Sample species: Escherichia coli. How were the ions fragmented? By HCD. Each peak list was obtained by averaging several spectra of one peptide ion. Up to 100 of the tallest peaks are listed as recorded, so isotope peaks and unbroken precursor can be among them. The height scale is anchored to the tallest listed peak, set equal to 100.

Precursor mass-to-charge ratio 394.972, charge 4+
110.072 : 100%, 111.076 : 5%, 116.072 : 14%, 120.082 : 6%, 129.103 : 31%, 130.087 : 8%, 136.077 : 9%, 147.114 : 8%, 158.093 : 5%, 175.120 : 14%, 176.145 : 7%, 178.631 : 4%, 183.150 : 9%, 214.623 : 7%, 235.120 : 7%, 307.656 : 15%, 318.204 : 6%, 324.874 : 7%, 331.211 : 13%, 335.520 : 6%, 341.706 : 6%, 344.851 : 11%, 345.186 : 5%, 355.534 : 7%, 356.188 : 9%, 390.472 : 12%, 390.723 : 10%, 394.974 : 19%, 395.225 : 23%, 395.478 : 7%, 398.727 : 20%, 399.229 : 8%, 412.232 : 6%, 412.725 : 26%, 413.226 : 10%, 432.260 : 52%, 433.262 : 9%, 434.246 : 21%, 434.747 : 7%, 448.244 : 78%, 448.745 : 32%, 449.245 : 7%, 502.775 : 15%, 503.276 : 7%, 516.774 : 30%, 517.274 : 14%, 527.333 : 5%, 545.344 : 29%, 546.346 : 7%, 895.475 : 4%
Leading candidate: RRDGEPIAHLTGVR
Confidence in the match: 0.99
Competing matches: none
PTMs: none
Elemental formula: C66H113N25O20
Intensity explained: 72%
Stretches of unproven order: R1-D3, G4-E5, P6-I7, G12-V13
Assigned peaks: 110.072 immonium H | 111.076 immonium H iso1 | 158.093 y(1)-NH3 | 175.120 y(1) | 214.623 b(3)++ | 307.656 b(5)++ | 331.211 y(3) | 341.706 y(6)++ | 344.851 b(9)+++ | 345.186 b(9)+++ iso1 | 390.472 prec-H2O++++ | 390.723 prec-H2O++++ iso1 | 394.974 prec++++ | 395.225 prec++++ iso1 | 395.478 prec++++ iso2 | 412.725 b(7)++ | 413.226 b(7)++ iso1 | 432.260 y(4) | 433.262 y(4) iso1 | 448.244 b(8)++ | 448.745 b(8)++ iso1 | 449.245 b(8)++ iso2 | 516.774 b(9)++ | 517.274 b(9)++ iso1 | 527.333 y(5)-H2O | 545.344 y(5) | 546.346 y(5) iso1 | 895.475 b(8)